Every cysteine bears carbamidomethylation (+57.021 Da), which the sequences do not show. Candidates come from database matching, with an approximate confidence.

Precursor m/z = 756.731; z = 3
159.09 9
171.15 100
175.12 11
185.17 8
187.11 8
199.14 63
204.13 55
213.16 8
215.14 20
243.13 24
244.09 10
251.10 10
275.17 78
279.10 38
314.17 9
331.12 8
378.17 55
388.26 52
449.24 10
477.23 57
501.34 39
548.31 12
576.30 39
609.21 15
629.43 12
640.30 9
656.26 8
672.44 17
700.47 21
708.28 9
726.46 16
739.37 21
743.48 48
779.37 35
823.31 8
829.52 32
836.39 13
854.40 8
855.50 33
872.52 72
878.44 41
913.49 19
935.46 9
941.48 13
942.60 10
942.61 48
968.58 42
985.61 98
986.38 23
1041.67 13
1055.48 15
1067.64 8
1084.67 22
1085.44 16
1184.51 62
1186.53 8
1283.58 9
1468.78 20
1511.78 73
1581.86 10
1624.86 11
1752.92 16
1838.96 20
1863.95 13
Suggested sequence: VVYDVYDSNEVLEAK[+43.0058]LLAGK
How sure: 90%
Modifications: carbamylation on K15; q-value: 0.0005; Protein match: Putrescine-binding periplasmic protein SpuD (spuD, Q9I6J1); Residues: 55-74; Precursor neutral mass: 2267.171 Da; Order not shown by the fragments: Y3-D4, S8-N9, G19-K20
Ion assignments:
159.09 9 unassigned
171.15 100 a2+
175.12 11 unassigned
185.17 8 internal VL-CO
187.11 8 y2-NH3+
199.14 63 b2+
204.13 55 y2+
213.16 8 internal VL
215.14 20 internal LE-CO
243.13 24 internal LE
244.09 10 internal NE
251.10 10 internal YD-CO
275.17 78 y3+
279.10 38 internal YD
314.17 9 internal LEA
331.12 8 internal SNE
378.17 55 internal VYD
388.26 52 y4+
449.24 10 a4+
477.23 57 b4+
501.34 39 y5+
548.31 12 a5+
576.30 39 b5+
609.21 15 unassigned
629.43 12 unassigned
640.30 9 unassigned
656.26 8 unassigned
672.44 17 y6+
700.47 21 unassigned
708.28 9 unassigned
726.46 16 y7-NH3+
739.37 21 b6+
743.48 48 y7+
779.37 35 unassigned
823.31 8 unassigned
829.52 32 unassigned
836.39 13 b7-H2O+
854.40 8 b7+
855.50 33 y8-NH3+
872.52 72 y8+
878.44 41 unassigned
913.49 19 unassigned
935.46 9 unassigned
941.48 13 unassigned
942.60 10 unassigned
942.61 48 unassigned
968.58 42 y9-NH3+
985.61 98 y9+
986.38 23 unassigned
1041.67 13 unassigned
1055.48 15 b9+
1067.64 8 y10-NH3+
1084.67 22 y10+
1085.44 16 unassigned
1184.51 62 b10+
1186.53 8 unassigned
1283.58 9 b11+
1468.78 20 unassigned
1511.78 73 unassigned
1581.86 10 unassigned
1624.86 11 unassigned
1752.92 16 unassigned
1838.96 20 unassigned
1863.95 13 unassigned

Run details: The analysed material came from Pseudomonas aeruginosa BWHPSA046. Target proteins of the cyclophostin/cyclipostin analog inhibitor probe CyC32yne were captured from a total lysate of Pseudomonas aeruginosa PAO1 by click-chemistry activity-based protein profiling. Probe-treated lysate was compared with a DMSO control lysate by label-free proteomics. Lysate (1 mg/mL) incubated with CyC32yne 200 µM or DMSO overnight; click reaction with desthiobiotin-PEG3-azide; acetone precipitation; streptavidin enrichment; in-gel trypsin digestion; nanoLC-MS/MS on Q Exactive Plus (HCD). Experimental condition: strain: PAO1; material: total cell lysate; extract: streptavidin enrichment of desthiobiotin-clicked proteins. Proteolysis: trypsin. These spectra were measured on Q Exactive Plus. The software merged each recognised isotope cluster into one peak at charge 1.